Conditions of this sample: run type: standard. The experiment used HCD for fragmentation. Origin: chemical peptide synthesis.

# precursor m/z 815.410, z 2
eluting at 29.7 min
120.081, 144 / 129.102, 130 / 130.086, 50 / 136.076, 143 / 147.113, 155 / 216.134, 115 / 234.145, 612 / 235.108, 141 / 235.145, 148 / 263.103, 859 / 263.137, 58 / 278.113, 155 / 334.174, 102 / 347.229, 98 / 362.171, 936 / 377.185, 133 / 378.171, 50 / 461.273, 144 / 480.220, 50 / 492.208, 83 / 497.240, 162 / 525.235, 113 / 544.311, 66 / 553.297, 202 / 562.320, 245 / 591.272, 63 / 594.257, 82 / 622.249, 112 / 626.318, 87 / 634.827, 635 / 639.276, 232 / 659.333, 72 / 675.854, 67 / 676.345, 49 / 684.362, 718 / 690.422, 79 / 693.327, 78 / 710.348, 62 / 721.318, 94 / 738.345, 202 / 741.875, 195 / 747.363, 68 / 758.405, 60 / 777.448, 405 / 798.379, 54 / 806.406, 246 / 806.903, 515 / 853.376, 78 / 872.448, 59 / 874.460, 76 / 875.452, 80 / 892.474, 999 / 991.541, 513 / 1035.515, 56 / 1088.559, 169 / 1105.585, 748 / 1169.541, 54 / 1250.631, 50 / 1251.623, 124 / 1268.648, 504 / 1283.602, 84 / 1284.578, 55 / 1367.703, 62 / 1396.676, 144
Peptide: FDVYNVDSKTNISK - 0.99
Calculated monoisotopic mass: 1628.8046 Da
Order not shown by the fragments: S8-K9
Assigned peaks: y8 (892.474) | b3 (362.171) | b2 (263.103) | y10 (1105.585) | y12(2+) (684.362) | y11(2+) (634.827) | y2 (234.145) | p-17(2+) (806.903) | y9 (991.541) | y11 (1268.648) | y7 (777.448) | p-18(2+) (806.406) | y5 (562.320) | b5 (639.276) | y10(2+) (553.297) | b6 (738.345) | y13(2+) (741.875) | y10-17 (1088.559) | a4 (497.240) | y1 (147.113) | internal-YN (278.113) | internal-VY-28 (235.145) | y4 (461.273) | F immonium (120.081) | b12 (1396.676) | Y immonium (136.076) | a2 (235.108) | internal-VYN (377.185) | y1-18 (129.102) | y11-17 (1251.623) | y2-18 (216.134) | b4 (525.235) | b5-17 (622.249) | a3 (334.174) | y3 (347.229) | b6-17 (721.318) | y11-17(2+) (626.318) | b11 (1283.602) | internal-DVYN (492.208) | y8-17 (875.452) | b7 (853.376) | y8-18 (874.460) | y12-17(2+) (675.854) | y5-18 (544.311) | a6 (710.348) | internal-VY (263.137) | b10 (1169.541) | y1-17 (130.086) | y11-18 (1250.631)